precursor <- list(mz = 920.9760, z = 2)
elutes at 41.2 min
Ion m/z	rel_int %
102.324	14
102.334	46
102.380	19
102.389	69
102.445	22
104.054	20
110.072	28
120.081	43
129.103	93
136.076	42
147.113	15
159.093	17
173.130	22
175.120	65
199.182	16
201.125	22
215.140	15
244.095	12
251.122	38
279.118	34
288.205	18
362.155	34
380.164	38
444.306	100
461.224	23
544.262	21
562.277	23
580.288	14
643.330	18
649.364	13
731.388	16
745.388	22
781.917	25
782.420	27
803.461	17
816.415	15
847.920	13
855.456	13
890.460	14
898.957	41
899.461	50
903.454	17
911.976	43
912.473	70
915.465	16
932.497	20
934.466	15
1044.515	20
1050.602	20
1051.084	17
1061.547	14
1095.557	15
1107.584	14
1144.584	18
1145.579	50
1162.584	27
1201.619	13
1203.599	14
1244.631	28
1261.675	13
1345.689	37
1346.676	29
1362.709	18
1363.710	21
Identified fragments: 444.306 -> y3; 912.473 -> parent-H2O 2+ isotope; 175.120 -> y1; 1145.579 -> y9-NH3; 120.081 -> immonium F; 911.976 -> parent-H2O 2+; 251.122 -> a2; 380.164 -> b3; 1345.689 -> y11-NH3; 362.155 -> b3-H2O; 279.118 -> b2; 1244.631 -> y10-NH3; 1162.584 -> y9; 782.420 -> y13 2+ isotope; 781.917 -> y13 2+; 562.277 -> b5-H2O; 461.224 -> b4-H2O; 201.125 -> int TV; 173.130 -> int TV-CO; 1363.710 -> y11 isotope; 104.054 -> immonium M; 1044.515 -> y8-NH3; 932.497 -> y7; 1144.584 -> y9-H2O; 288.205 -> y2; 1362.709 -> y11; 803.461 -> y6; 915.465 -> y7-NH3; 731.388 -> y12 2+; 1061.547 -> y8; 580.288 -> b5; 1261.675 -> y10; 855.456 -> y14 2+
Top candidate: MFTVTVTEEMLDRLR
Probability: 99%
PTMs: none
Precursor mass error: +8.2 ppm
Bond coverage: 12 of 14
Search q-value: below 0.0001
Species: Nitratidesulfovibrio vulgaris
Measured neutral mass: 1839.937 Da
Stretches of unproven order: M10-D12

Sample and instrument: The study's record names Nitratidesulfovibrio vulgaris str. Hildenborough and Methanococcus maripaludis S2. Conditions of this sample: material: whole cells; medium: CCMA medium, anaerobic, 37 °C; time: stationary phase. The protein sample was treated with trypsin for digestion. The fragmentation method was HCD, and the measurements were made on Orbitrap Exploris 480.